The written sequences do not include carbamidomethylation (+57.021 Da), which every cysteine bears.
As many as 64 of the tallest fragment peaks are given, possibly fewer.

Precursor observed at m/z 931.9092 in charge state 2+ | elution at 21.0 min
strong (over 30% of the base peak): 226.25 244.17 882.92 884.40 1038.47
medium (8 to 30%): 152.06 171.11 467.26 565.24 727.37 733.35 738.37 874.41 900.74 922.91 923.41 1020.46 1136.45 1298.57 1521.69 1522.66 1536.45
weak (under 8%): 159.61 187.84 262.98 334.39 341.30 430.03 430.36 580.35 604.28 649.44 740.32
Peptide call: AVEANNKPEGQCPGS(ph)PK - good
Theoretical neutral mass: 1861.8030 Da; Explained intensity: 47%; Bonds covered: 4 of 16; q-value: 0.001
Fragment assignments:
m/z 882.92: p-H3PO4^2
m/z 1038.47: y10-H3PO4
m/z 244.17: y2
m/z 1136.45: y10
m/z 1521.69: b15-H3PO4
m/z 565.24: y5
m/z 467.26: y5-H3PO4
m/z 727.37: b7
m/z 1298.57: b12
m/z 171.11: b2
m/z 733.35: y14-H3PO4^2

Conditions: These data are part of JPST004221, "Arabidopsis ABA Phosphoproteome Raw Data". Biological source: Arabidopsis thaliana. The study tracks how the Arabidopsis phosphoproteome responds to abscisic acid over time in shoots and roots. Two-week-old wild-type Col-0 seedlings were treated with 50 µM ABA for 0, 15, 30 and 90 min, with three independent biological replicates per condition. The sample: strain: Col-0; genotype: wild type; material: root; treatment: abscisic acid (ABA); dose: 50 µM; time: 0 min; extract: phosphopeptide enrichment (HAMMOC). Digestion enzyme: trypsin. Instrument and fragmentation method: Q Exactive, HCD.